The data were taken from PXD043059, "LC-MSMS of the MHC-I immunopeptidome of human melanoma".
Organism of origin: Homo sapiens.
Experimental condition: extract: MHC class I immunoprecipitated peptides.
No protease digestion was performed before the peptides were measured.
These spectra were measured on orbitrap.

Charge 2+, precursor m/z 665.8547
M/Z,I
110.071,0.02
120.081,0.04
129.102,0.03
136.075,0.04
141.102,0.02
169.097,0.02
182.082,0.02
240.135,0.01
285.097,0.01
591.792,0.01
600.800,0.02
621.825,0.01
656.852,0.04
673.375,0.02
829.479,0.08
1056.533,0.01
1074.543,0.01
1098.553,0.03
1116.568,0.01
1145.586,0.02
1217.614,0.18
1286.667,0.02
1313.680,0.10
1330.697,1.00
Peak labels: 1330.697 = p+, 829.479 = y6+, 656.852 = p-H2O++, 120.081 = immonium F, 1098.553 = b9+, 110.071 = immonium H, 141.102 = a2+, 1145.586 = y9-NH3+, 169.097 = b2+, 673.375 = y5+, 621.825 = y10-NH3++, 1074.543 = y8-NH3+, 591.792 = b10-NH3++, 240.135 = b3+
Sequence: APAFDRHFRTL
Match probability: 0.99
Close rivals: none in contention
Modified residues: none
Molecular formula: C61H91N19O15
Precursor mass error: +0.5 ppm
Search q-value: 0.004
Protein's organism: Homo sapiens
Order taken from the database: A1-P2, F4-D5, H7-R9, T10-L11